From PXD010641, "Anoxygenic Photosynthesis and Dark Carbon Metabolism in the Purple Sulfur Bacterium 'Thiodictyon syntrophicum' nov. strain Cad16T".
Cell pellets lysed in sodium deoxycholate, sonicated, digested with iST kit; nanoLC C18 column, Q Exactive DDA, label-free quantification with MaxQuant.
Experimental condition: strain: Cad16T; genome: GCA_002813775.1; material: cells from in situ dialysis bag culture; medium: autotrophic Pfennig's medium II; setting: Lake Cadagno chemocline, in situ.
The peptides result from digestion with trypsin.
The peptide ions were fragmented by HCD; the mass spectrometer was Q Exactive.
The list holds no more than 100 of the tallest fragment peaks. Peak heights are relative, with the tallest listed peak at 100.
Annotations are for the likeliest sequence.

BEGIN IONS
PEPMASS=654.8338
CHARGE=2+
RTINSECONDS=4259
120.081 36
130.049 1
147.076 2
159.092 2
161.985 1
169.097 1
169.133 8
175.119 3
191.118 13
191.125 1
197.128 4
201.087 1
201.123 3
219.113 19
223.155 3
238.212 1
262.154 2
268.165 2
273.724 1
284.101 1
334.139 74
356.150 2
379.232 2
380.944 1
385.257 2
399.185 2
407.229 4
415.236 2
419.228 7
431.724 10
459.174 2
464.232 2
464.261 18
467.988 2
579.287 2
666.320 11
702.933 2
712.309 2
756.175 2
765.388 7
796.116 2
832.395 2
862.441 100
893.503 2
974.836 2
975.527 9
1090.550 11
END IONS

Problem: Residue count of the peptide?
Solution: 12 residues in total.

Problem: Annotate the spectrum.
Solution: y1+ at 175.119, y4+ at 464.261, y5+ at 579.287, y6+ at 666.320, y7+ at 765.388, y8+ at 862.441, y8++ at 431.724, y9+ at 975.527, y10+ at 1090.550, b2+ at 219.113, b3+ at 334.139, a2+ at 191.118, PV-CO internal at 169.133, PV internal at 197.128, PVSD internal at 399.185, imm(F) at 120.081

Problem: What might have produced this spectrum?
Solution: FADLPVSDFAAR
Certainty: confident

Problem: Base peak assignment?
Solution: The annotation at m/z 862.441 is y8+, which stands for the last 8 residues (PVSDFAAR), charge 1+.

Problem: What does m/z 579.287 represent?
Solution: m/z 579.287 corresponds to y5+, i.e. the last 5 residues (DFAAR), charge 1+.

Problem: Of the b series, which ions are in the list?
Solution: b2 and b3.